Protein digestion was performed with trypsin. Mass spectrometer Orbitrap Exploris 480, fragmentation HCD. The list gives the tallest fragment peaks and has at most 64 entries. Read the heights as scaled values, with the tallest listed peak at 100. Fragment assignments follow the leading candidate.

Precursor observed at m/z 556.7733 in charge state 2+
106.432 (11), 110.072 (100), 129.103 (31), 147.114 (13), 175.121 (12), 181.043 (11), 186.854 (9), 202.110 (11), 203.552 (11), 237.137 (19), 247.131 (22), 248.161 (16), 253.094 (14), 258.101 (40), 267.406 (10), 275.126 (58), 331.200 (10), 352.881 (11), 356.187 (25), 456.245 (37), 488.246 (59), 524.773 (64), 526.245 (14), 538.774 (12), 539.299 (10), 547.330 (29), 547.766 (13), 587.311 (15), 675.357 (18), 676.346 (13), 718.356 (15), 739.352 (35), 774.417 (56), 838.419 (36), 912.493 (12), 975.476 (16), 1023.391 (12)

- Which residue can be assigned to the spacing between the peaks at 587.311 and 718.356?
  The two peaks differ by 131.045; this matches methionine (M), residue mass 131.040.

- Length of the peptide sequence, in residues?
  A total of 9 residues.

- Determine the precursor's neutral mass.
  1111.532 Da, which is the difference m/z − 1.00728 multiplied by 2.

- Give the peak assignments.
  [(147.114, "y1 +K"), (248.161, "y2 +T"), (526.245, "y4 +MM(+15.99)"), (739.352, "y6 +NV"), (838.419, "y7 +V"), (975.476, "y8 +H"), (275.126, "b2 +HH"), (488.246, "b4 +VN"), (587.311, "b5 +V"), (718.356, "b6 +M"), (129.103, "y1-H2O"), (331.200, "y3-CH4SO"), (675.357, "y6-CH4SO"), (774.417, "y7-CH4SO"), (356.187, "b3-H2O"), (247.131, "a2"), (524.773, "p-CH4SO(2+)"), (547.766, "p-H2O(2+)"), (237.137, "internal HV"), (110.072, "imm. H")]

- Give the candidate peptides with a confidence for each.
  HHVNVMM(+15.99)TK 90%; else HHVNVM(+15.99)MTK 5%
The peaks do not settle the modification site.

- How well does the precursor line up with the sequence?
  The computed m/z is 556.7706; the error is therefore +4.8 ppm.